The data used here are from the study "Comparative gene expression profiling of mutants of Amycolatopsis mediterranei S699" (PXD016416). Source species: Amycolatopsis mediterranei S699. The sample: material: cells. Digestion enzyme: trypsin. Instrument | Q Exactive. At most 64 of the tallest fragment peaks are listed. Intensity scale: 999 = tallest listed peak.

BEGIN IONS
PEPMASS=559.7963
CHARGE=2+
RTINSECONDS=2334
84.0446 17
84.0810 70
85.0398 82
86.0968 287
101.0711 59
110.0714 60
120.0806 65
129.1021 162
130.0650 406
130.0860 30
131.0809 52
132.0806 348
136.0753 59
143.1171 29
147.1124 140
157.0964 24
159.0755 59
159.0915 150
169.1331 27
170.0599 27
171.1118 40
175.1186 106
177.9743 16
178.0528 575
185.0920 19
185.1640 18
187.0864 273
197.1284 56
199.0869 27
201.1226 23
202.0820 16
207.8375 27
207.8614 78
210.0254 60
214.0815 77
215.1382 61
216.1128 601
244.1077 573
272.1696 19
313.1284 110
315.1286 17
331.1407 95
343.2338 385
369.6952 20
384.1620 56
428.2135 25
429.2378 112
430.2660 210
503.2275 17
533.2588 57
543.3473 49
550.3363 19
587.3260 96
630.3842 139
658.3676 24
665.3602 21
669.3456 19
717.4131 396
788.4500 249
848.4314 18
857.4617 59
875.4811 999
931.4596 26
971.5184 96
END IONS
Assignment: GWSASSLSPVK
ID confidence: 99%
Mass error: +1.1 ppm | Bonds covered: 8 of 10 | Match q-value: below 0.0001 | Organism: Amycolatopsis mediterranei | Observed mass: 1117.578 Da | Order not fixed by the main ion series: G1-W2, P9-V10
Fragment ions: y1 147.11; y3 343.23; y4 430.27; y5 543.35; y6 630.38; y7 717.41; y8 788.45; y9 875.48; b2 244.11; b3 331.14; y1-H2O 129.10; y1-NH3 130.09; y9-H2O^2 429.24; b3-H2O 313.13; b4-H2O 384.16; a2 216.11; int(SA-CO) 131.08; int(SP-CO) 157.10; int(SA) 159.08; int(PV-CO) 169.13; int(SP) 185.09; int(PV) 197.13; int(SL) 201.12; imm. K-NH3 84.08; imm. L/I 86.10; imm. W 159.09